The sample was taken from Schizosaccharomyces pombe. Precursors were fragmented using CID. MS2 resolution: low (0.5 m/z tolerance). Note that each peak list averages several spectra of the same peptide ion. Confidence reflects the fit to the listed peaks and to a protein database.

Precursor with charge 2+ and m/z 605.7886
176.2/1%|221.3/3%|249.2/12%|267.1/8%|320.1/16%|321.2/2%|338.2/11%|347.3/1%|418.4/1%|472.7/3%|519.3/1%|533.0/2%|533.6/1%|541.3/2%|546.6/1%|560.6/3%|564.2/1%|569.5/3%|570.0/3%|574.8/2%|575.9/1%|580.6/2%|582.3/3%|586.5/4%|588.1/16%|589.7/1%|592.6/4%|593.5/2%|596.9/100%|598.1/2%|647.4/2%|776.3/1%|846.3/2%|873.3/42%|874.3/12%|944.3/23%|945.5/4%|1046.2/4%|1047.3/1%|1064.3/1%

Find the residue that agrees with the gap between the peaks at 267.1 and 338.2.
The spacing of 71.1 matches alanine (A), whose residue mass is 71.0.

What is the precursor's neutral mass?
The neutral mass is 1209.563 Da, from (m/z − 1.00728) × 2.

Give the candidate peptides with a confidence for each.
EHAPEQTAAEK
Conf.: confident

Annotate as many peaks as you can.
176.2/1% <unknown>|221.3/3% <unknown>|249.2/12% <b2-H2O>|267.1/8% <b2>|320.1/16% <b3-H2O>|321.2/2% <unknown>|338.2/11% <b3>|347.3/1% <unknown>|418.4/1% <unknown>|472.7/3% <y9^2+>|519.3/1% <unknown>|533.0/2% <unknown>|533.6/1% <unknown>|541.3/2% <y10^2+>|546.6/1% <unknown>|560.6/3% <unknown>|564.2/1% <unknown>|569.5/3% <unknown>|570.0/3% <unknown>|574.8/2% <unknown>|575.9/1% <unknown>|580.6/2% <unknown>|582.3/3% <unknown>|586.5/4% <unknown>|588.1/16% <unknown>|589.7/1% <unknown>|592.6/4% <unknown>|593.5/2% <unknown>|596.9/100% <prec-H2O^2+>|598.1/2% <unknown>|647.4/2% <unknown>|776.3/1% <unknown>|846.3/2% <unknown>|873.3/42% <y8>|874.3/12% <y8 iso1>|944.3/23% <y9>|945.5/4% <unknown>|1046.2/4% <unknown>|1047.3/1% <unknown>|1064.3/1% <unknown>

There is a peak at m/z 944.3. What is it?
The peak at m/z 944.3 is y9: the last 9 residues (APEQTAAEK), charge 1+.

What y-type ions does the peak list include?
y8, y9 and y10.

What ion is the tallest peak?
The peak at m/z 596.9 is prec-H2O^2+: the whole peptide after loss of water.